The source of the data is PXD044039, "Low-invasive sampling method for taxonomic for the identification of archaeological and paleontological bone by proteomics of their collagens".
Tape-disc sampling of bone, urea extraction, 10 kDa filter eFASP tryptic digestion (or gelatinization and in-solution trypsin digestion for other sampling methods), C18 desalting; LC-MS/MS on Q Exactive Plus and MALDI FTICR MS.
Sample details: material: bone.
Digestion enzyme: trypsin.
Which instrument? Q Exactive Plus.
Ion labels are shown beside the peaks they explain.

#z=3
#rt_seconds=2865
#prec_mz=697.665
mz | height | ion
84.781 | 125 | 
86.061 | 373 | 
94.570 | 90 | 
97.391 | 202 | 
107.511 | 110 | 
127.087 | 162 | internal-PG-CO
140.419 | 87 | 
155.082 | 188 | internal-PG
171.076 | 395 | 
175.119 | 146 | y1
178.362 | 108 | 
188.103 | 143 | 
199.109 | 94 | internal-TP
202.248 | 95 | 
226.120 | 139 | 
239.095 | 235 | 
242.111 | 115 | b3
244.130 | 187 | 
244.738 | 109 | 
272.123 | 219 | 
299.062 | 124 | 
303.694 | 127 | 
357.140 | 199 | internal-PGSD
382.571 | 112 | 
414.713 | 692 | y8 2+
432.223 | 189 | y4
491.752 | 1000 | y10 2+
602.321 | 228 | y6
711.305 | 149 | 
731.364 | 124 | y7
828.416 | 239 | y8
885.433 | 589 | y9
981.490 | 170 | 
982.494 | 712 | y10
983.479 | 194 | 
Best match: GSPGSDGPAGAPGTPGPQ[+0.9840]GIAGQ[+0.9840]R (90%)
Mods: deamidation on Q18 and deamidation on Q23; Chemical formula: C86H135N27O34; Calculated monoisotopic mass: 2089.9665 Da; Source protein: Collagen alpha-1(I) chain (COL1A1, A0A250Y7T0); Residues: 931-954; Order taken from the database: G1-P3, G4-T14, G19-I20, A21-Q23